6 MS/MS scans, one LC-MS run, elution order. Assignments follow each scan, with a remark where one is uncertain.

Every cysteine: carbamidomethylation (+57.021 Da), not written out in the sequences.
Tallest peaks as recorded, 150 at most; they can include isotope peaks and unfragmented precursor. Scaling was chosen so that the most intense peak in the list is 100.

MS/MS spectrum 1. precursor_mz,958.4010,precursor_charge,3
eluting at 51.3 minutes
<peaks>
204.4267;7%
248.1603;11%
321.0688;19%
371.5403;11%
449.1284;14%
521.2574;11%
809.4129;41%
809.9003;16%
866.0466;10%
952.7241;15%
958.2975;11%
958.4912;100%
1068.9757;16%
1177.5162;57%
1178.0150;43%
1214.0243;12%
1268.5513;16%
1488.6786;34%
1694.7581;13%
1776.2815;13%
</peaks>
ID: CCQAGCSSVCSKPNGPSEGELSGTDTK
P(correct): 90%
Fragment ions:
248.1603,y2
321.0688,b2
449.1284,b3
521.2574,y5
952.7241,precursor-17(3+)
1177.5162,y23(2+)
1178.0150,y23(2+)+i
1268.5513,y25-17(2+)
1488.6786,y15

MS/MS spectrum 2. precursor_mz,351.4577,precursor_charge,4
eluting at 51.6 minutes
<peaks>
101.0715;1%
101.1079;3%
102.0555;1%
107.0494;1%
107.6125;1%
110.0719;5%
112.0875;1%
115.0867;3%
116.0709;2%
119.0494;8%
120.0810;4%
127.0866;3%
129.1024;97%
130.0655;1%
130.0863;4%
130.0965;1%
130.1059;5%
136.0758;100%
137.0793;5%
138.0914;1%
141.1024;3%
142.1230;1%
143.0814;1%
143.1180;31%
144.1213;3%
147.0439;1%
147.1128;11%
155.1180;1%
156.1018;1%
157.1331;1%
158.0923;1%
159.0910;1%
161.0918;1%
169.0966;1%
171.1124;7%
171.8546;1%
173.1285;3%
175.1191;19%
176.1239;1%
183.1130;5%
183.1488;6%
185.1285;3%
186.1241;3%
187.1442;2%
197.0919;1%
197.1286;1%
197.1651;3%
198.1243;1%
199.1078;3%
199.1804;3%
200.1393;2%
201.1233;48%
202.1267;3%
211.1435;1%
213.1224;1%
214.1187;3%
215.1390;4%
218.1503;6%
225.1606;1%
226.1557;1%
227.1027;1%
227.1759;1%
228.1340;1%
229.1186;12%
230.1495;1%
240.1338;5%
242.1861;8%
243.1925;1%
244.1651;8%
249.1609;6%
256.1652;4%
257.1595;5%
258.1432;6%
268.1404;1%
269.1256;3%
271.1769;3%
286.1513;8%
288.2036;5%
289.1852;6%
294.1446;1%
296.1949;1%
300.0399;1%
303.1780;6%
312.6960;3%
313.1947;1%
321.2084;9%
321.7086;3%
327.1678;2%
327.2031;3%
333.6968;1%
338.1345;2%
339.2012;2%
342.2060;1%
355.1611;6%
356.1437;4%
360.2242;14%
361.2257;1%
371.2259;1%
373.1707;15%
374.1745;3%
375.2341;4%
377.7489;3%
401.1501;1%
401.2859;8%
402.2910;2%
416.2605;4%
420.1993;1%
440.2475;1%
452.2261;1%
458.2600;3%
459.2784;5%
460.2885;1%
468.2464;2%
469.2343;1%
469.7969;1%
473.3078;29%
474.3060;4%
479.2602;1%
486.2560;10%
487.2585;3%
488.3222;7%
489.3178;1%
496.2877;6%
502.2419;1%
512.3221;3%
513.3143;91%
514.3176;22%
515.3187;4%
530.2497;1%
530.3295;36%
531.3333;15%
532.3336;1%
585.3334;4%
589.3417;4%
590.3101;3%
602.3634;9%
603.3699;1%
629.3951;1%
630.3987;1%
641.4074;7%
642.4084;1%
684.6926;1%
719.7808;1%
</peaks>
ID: KEDLYLKPIQR
P(correct): 99%
Fragment ions:
101.0715,imm(Q)
101.1079,a1
102.0555,imm(E)
112.0875,imm(R-17)
136.0758,imm(Y)
137.0793,imm(Y)+i
158.0923,y1-17
175.1191,y1
176.1239,y1+i
183.1488,internal PI-28
201.1233,internal DL-28
202.1267,internal DL-28+i
211.1435,internal PI
226.1557,internal KP
229.1186,internal DL
230.1495,a2
240.1338,b2-18
242.1861,internal LK
257.1595,y4(2+)
258.1432,b2
286.1513,y2-17
303.1780,y2
312.6960,y5-17(2+)
313.1947,y5-17(2+)+i
321.2084,y5(2+)
321.7086,y5(2+)+i
339.2012,internal PIQ
355.1611,b3-18
356.1437,b3-17
373.1707,b3
374.1745,b3+i
377.7489,y6(2+)
416.2605,y3
458.2600,a4
459.2784,y7(2+)
468.2464,b4-18
469.2343,b4-17
486.2560,b4
487.2585,b4+i
496.2877,y4-17
513.3143,y4
514.3176,y4+i
515.3187,y4+2i
641.4074,y5
642.4084,y5+i

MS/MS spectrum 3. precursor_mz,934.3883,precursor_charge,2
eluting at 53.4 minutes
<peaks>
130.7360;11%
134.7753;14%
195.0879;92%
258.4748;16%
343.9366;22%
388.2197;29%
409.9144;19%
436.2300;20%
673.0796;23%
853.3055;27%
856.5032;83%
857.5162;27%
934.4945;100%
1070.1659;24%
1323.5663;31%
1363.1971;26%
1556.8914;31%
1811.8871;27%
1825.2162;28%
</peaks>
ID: GHIQLSYTDGDDCGSDK
P(correct): 60%
Fragment ions:
195.0879,b2
436.2300,b4
853.3055,y8

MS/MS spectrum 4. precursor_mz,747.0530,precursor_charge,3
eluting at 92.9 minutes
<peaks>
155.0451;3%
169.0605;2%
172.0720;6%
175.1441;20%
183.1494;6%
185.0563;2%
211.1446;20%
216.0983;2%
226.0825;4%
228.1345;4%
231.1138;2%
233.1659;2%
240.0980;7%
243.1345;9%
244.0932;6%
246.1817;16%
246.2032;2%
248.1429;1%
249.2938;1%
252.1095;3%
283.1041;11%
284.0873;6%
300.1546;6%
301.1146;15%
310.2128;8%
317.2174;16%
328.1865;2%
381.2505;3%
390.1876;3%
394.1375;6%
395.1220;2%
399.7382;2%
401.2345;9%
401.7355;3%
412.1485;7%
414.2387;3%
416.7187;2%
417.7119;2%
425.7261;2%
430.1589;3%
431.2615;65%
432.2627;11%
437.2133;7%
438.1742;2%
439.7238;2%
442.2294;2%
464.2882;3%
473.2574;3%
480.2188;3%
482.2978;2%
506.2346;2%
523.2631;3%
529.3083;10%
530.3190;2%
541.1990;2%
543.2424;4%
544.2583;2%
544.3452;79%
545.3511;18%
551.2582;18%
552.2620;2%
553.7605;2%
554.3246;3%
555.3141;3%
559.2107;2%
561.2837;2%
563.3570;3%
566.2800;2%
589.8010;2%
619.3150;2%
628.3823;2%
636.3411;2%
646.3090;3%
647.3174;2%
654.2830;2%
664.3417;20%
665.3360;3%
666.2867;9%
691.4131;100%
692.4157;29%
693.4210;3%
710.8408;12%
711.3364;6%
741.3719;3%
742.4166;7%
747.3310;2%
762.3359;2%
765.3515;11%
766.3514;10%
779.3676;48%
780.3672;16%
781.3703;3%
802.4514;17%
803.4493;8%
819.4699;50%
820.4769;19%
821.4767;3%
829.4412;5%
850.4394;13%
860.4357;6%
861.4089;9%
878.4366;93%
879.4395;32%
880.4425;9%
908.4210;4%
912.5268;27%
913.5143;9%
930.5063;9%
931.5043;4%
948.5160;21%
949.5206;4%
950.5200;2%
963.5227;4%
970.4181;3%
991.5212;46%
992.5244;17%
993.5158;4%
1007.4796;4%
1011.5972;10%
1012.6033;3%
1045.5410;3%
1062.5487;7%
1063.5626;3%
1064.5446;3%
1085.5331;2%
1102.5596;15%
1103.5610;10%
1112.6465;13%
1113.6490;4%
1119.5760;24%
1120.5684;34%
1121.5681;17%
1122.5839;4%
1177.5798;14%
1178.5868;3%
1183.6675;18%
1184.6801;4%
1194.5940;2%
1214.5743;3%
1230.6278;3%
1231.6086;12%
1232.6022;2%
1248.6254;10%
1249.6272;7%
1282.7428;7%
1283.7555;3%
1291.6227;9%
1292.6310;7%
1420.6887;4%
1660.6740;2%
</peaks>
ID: NKDGHINVQELGDVM[+15.9949]KQLGK
P(correct): 85%
Fragment ions:
300.1546,internal ELG
317.2174,y3
390.1876,b7(2+)
439.7238,b8(2+)
665.3360,b6
710.8408,b13(2+)
711.3364,b13(2+)+i
741.3719,precursor-17(3+)
762.3359,b7-17
779.3676,b7
780.3672,b7+i
781.3703,b7+2i
802.4514,y7-17
803.4493,y7-17+i
819.4699,y7
820.4769,y7+i
821.4767,y7+2i
860.4357,b8-18
861.4089,b8-17
878.4366,b8
879.4395,b8+i
880.4425,b8+2i
991.5212,y9
992.5244,y9+i
1230.6278,b11-18
1231.6086,b11-17
1232.6022,b11-17+i
1248.6254,b11
1249.6272,b11+i
1420.6887,b13

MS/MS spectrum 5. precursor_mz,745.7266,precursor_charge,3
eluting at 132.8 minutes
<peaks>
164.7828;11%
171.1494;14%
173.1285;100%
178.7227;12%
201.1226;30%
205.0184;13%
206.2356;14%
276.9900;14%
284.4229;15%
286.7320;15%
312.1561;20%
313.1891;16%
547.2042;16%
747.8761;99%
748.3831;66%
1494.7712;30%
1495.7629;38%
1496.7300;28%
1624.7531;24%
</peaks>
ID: SLEGGVVVPVDYHLLMMFTK
P(correct): 60%
Fragment ions:
173.1285,a2
201.1226,b2
312.1561,b3-18
313.1891,internal GGVV
747.8761,y12(2+)
748.3831,y12(2+)+i
1494.7712,y12
1495.7629,y12+i

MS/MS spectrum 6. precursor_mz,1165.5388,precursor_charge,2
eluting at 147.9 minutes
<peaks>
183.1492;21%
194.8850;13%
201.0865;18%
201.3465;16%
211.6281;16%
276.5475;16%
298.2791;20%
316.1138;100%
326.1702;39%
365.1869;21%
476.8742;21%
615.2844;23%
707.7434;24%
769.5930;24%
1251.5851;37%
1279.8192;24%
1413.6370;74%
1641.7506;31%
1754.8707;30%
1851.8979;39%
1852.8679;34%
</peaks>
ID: AEDYPIDLYYLMDLSYSMK
P(correct): 90%
Fragment ions:
201.0865,b2
316.1138,b3
326.1702,internal PID
365.1869,y3
615.2844,y5
1413.6370,y11
1641.7506,y13
1754.8707,y14
1851.8979,y15

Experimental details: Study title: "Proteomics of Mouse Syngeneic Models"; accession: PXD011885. Source species: Mus musculus. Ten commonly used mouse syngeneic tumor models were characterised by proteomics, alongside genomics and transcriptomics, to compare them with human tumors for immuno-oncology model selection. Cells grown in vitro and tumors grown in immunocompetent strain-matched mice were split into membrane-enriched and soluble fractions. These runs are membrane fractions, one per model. Conditions of this sample: strain: 4T1; tumor type: breast cancer; extract: membrane-enriched fraction. Protease for the digest: trypsin. The instrument in this experiment was Q Exactive; ions were fragmented by HCD.